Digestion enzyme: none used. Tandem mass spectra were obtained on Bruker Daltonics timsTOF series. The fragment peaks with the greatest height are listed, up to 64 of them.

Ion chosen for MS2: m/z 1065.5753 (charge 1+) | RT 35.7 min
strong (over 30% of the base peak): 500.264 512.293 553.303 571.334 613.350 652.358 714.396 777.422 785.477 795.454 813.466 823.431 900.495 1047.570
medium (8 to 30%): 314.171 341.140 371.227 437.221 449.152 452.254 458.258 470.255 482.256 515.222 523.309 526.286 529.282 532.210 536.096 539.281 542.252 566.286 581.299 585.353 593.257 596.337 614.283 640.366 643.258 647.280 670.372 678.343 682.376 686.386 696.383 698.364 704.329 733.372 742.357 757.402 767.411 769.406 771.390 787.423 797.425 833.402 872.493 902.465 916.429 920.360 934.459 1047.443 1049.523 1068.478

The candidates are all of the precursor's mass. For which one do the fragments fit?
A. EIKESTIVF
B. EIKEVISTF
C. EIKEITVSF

It's C: EIKEITVSF.

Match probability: 0.99
Fragment matches: b3 at 371.227, b4 at 500.264, b5 at 613.350, b6 at 714.396, b7 at 813.466, b8 at 900.495, b4-H2O at 482.256, b6-H2O at 696.383, b7-H2O at 795.454, a5 at 585.353, a7 at 785.477, a8 at 872.493, p-H2O at 1047.570